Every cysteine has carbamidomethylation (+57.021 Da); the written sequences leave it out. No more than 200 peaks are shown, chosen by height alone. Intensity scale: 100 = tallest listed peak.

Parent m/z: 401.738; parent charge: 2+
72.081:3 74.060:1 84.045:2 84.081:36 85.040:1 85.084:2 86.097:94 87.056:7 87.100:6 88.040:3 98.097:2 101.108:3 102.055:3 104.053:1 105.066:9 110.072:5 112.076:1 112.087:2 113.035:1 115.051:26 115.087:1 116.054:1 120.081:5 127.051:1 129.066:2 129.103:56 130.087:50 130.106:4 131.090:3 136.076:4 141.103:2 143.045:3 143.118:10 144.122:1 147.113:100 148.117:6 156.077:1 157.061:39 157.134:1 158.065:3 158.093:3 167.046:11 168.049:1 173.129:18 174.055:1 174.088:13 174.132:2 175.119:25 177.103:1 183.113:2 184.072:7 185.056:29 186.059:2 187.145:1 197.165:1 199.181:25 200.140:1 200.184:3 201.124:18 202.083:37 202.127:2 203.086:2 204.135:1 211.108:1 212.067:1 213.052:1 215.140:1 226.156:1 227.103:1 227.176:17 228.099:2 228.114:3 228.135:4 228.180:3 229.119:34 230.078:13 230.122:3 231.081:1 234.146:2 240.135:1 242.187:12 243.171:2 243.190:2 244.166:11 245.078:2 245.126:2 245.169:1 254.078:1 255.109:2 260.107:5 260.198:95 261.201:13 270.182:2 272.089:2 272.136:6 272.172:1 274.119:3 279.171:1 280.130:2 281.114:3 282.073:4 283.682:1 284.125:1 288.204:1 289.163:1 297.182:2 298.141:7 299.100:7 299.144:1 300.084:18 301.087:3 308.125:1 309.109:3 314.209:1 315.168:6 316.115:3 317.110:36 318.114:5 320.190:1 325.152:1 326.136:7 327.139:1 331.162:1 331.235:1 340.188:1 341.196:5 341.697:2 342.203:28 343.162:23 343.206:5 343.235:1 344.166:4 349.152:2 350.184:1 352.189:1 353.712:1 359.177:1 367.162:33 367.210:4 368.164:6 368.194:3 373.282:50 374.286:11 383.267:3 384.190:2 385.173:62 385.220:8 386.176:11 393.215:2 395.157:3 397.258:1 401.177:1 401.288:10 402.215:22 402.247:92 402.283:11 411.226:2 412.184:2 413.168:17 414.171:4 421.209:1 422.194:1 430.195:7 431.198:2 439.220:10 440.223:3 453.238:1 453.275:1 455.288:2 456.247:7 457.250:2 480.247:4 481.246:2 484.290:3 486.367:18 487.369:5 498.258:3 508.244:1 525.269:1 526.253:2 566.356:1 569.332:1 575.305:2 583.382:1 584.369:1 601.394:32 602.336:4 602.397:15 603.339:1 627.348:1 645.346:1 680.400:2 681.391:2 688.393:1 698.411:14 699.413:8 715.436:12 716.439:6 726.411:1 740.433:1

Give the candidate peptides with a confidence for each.
SNN[Deamidated]LIIK [confident]

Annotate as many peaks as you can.
mz,ion
84.081,immonium K-NH3
85.084,immonium K-NH3 13C
86.097,immonium L/I
87.056,immonium N
87.100,immonium L/I 13C
101.108,immonium K
129.103,y1-H2O
130.087,y1-NH3
130.106,y1-H2O 13C
131.090,y1-NH3 13C
147.113,y1
148.117,y1 13C
174.088,a2
184.072,b2-H2O
185.056,b2-NH3
186.059,b2-NH3 13C
199.181,LI-CO internal
200.184,LI-CO internal 13C
201.124,N[Deamidated]L-CO internal
202.083,b2
202.127,N[Deamidated]L-CO internal 13C
203.086,b2 13C
227.176,LI internal
229.119,N[Deamidated]L internal
230.078,NN[Deamidated] internal
230.122,N[Deamidated]L internal 13C
231.081,NN[Deamidated] internal 13C
242.187,y2-H2O
243.171,y2-NH3
243.190,y2-H2O 13C
260.198,y2
261.201,y2 13C
299.100,b3-H2O
300.084,b3-NH3
301.087,b3-NH3 13C
317.110,b3
318.114,b3 13C
342.203,N[Deamidated]LI internal
343.162,NN[Deamidated]L internal
343.206,N[Deamidated]LI internal 13C
344.166,NN[Deamidated]L internal 13C
373.282,y3
374.286,y3 13C
412.184,b4-H2O
413.168,b4-NH3
414.171,b4-NH3 13C
430.195,b4
431.198,b4 13C
455.288,N[Deamidated]LII internal
456.247,NN[Deamidated]LI internal
457.250,NN[Deamidated]LI internal 13C
486.367,y4
487.369,y4 13C
525.269,b5-H2O
526.253,b5-NH3
584.369,y5-NH3
601.394,y5
602.397,y5 13C
698.411,y6-NH3
699.413,y6-NH3 13C
715.436,y6
716.439,y6 13C

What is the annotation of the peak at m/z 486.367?
That peak, m/z 486.367, is y4: the last 4 residues (LIIK), charge 1+.

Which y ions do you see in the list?
y1, y2, y3, y4, y5 and y6.

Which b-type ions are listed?
b2, b3 and b4.

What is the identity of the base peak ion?
The ion y1 accounts for m/z 147.113: the last residue (K), charge 1+.